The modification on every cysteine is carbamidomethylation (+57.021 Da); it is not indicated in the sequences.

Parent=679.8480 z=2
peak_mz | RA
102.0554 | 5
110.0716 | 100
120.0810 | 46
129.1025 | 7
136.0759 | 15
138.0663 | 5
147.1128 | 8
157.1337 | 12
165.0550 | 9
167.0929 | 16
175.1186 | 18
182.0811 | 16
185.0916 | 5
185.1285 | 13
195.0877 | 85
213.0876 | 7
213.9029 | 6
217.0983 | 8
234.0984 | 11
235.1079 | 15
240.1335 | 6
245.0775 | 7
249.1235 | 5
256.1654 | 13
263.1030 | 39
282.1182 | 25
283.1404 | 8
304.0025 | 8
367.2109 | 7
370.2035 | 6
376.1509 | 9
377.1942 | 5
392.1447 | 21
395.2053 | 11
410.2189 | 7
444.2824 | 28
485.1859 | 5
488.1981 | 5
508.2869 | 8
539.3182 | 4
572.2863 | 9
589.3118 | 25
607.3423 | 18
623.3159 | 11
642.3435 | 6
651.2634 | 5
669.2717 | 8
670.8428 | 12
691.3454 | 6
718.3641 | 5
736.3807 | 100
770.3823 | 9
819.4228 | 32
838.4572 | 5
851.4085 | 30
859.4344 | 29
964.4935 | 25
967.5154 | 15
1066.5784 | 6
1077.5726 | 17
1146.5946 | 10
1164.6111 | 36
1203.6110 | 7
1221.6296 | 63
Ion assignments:
| m/z | ion |
|---|---|
| 110.0716 | H immonium |
| 120.0810 | F immonium |
| 167.0929 | a2 |
| 175.1186 | y1 |
| 195.0877 | b2 |
| 235.1079 | internal DF-28 |
| 263.1030 | internal DF |
| 282.1182 | b3 |
| 367.2109 | a4 |
| 377.1942 | b4-18 |
| 395.2053 | b4 |
| 508.2869 | b5 |
| 572.2863 | y5-17 |
| 589.3118 | y5 |
| 623.3159 | b6 |
| 670.8428 | prec-18^2 |
| 718.3641 | y6-18 |
| 736.3807 | y6 |
| 770.3823 | b7 |
| 851.4085 | y7 |
| 964.4935 | y8 |
| 1077.5726 | y9 |
| 1146.5946 | y10-18 |
| 1164.6111 | y10 |
| 1203.6110 | y11-18 |
| 1221.6296 | y11 |
Possible peptides:
1) HGSLLDFPMSVR	99%
Mods: none | Formula: C60H95N17O17S | Calculated mass: 1357.6813 Da | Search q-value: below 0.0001 | From protein: Probable malate:quinone oxidoreductase (mqo, A0AAI8QH39) | Taxon: Helicobacter cinaedi | Neutral mass: 1357.681 Da | Order not fixed by the main ion series: P8-V11

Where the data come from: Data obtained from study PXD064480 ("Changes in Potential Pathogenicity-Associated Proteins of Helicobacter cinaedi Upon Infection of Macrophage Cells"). The specimen is from Helicobacter cinaedi CCUG 18818 = ATCC BAA-847. The protease here was trypsin. The instrument used was Q Exactive HF.